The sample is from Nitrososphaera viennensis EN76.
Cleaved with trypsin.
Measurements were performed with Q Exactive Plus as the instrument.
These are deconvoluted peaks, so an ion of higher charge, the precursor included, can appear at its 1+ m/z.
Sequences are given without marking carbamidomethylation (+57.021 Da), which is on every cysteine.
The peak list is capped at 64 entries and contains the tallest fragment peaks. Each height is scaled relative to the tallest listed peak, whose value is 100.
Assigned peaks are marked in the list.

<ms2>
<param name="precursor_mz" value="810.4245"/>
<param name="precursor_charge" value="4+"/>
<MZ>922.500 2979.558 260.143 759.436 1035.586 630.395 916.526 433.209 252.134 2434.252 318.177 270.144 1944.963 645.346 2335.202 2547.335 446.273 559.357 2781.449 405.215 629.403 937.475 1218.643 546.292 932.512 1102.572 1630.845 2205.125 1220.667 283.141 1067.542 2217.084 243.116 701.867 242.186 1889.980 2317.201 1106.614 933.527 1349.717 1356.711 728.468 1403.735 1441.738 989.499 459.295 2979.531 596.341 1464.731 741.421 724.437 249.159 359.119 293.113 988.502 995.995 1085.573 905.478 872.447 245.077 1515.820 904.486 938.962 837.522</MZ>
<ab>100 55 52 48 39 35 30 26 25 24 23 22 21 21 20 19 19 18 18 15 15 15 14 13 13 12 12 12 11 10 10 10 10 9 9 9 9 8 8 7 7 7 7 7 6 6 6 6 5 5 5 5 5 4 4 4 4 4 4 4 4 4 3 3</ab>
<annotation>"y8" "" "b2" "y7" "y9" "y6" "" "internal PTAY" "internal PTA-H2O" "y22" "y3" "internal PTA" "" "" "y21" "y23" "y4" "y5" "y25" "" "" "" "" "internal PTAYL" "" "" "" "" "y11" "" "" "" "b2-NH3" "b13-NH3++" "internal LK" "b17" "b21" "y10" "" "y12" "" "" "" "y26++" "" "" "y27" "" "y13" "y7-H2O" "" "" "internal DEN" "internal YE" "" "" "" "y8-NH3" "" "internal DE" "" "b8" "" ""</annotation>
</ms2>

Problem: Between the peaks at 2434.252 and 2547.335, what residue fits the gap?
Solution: Delta = 113.083; match: leucine or isoleucine (L/I) (residue mass 113.084).

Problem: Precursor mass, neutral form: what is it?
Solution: Neutral mass = 4 × (m/z − 1.00728) = 3237.669 Da.

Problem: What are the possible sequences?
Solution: MKPTAYLVNTSRGEIIDENALYEALKNGK
Est. probability: 0.99

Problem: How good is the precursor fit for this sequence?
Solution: The mass error is -0.5 ppm, as the calculated m/z is 810.4249.